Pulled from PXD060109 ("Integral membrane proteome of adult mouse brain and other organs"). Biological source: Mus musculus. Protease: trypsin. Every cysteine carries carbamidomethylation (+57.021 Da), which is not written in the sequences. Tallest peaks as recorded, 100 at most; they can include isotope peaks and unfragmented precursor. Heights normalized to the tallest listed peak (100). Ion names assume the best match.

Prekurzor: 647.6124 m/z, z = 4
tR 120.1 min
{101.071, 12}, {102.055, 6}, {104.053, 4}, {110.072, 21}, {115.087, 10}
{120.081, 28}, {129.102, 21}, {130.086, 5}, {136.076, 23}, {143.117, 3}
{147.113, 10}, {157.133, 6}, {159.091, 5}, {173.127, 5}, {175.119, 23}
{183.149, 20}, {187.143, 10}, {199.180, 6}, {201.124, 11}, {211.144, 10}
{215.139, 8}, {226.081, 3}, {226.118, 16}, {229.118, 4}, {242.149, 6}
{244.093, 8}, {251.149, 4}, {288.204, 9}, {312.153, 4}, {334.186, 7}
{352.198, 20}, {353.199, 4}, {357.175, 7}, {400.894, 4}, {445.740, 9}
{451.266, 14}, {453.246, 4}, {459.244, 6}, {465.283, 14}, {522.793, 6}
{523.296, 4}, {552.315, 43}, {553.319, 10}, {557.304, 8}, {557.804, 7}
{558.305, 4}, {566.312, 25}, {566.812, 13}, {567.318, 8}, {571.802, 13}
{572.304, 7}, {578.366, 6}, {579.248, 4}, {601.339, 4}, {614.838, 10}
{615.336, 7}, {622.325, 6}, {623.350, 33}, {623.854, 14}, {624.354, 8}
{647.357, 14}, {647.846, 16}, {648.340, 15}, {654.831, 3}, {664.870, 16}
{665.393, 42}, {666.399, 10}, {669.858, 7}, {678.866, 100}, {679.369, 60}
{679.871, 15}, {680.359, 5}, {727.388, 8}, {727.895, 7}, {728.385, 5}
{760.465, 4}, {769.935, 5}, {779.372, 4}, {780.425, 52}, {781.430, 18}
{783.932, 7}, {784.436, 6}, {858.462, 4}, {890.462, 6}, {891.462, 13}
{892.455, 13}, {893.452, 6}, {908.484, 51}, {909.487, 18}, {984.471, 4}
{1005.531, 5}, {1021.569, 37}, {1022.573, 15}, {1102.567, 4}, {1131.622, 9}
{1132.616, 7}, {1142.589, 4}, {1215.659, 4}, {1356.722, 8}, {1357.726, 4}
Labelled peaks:
mz,ion
175.119,y1 +R
288.204,y2 +L
451.266,y3 +Y
552.315,y4 +T
780.425,y6 +DI
908.484,y7 +Q
1021.569,y8 +L
1005.531,y17²⁺
215.139,b2 +IT
352.198,b3 +H
465.283,b4 +I
578.366,b5 +I
665.393,b6 +S
522.793,b9²⁺ +IHE
1131.622,b10 +S
566.312,b10²⁺
614.838,b11²⁺ +P
1356.722,b12 +Q
678.866,b12²⁺
727.388,b13²⁺ +P
783.932,b14²⁺ +L
890.462,y7-H2O
891.462,y7-NH3
445.740,y7-H2O²⁺
334.186,b3-H2O
760.465,b7-H2O
557.304,b10-H2O²⁺
669.858,b12-H2O²⁺
187.143,a2
173.127,internal IS-CO
183.149,internal PL-CO
201.124,internal IS
211.144,internal PL
226.118,internal PQ
229.118,internal DI
242.149,internal LQ
244.093,internal QD
251.149,internal HI
357.175,internal LQD
567.318,internal PLLQD
101.071,imm. Q
102.055,imm. E
110.072,imm. H
136.076,imm. Y
353.199,b3 isotope
523.296,b9²⁺ isotope
553.319,y4 isotope
557.804,b10-H2O²⁺ isotope
558.305,b10-H2O²⁺ 2nd isotope
566.812,b10²⁺ isotope
615.336,b11²⁺ isotope
666.399,b6 isotope
679.369,b12²⁺ isotope
679.871,b12²⁺ 2nd isotope
727.895,b13²⁺ isotope
781.430,y6 isotope
784.436,b14²⁺ isotope
909.487,y7 isotope
1022.573,y8 isotope
1132.616,b10 isotope
1357.726,b12 isotope
Plausible peptides: {"ITHIISIHESPQPLLQDITYLR": "99%"}
Modified residues: none
Calculated mass: 2586.4170 Da
Precursor mass error: +1.4 ppm
Intensity explained: 74%
Bonds covered: 17 of 21
Source protein: Dual specificity protein phosphatase 15 (Dusp15, Q8R4V2)
Species: Mus musculus
Precursor neutral mass: 2586.420 Da